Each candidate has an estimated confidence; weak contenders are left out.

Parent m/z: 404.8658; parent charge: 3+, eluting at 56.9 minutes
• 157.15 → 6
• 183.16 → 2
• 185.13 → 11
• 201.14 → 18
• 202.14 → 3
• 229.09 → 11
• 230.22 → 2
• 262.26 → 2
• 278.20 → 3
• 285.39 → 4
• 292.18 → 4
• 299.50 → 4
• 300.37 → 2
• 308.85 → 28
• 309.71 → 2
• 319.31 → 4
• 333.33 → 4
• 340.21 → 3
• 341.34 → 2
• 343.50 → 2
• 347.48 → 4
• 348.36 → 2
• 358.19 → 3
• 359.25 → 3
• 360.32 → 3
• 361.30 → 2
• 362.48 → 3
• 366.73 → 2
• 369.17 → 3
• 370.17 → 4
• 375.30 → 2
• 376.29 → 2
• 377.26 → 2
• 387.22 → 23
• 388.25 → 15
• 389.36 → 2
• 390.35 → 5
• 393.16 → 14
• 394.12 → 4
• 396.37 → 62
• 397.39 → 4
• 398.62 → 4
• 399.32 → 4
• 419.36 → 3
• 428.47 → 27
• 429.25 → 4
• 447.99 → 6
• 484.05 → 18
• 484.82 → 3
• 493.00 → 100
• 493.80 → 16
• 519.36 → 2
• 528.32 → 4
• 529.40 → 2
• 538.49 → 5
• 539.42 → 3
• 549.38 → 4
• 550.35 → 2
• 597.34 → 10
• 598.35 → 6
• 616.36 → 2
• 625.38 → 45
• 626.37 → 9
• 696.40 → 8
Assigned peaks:
229.09  y2-NH3
308.85  y6++
390.35  y4
484.05  b10++
597.34  b6
616.36  y6
Peptide call: GLM[Oxidation]AAHEPSGAR - about even; DLEAHIDSANK - less likely
Precursor neutral mass: 1211.576 Da

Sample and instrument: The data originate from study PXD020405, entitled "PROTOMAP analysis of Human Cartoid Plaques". The material is from Homo sapiens. Sample details: material: carotid atherosclerotic plaque tissue; clinical group: carotid atherosclerosis; method: SDS-PAGE in-gel tryptic digest, label-free LC-MS/MS; fraction: gel band 2. Digestion: trypsin. Fragmented using CID. Fragment m/z values are accurate only to about 0.5.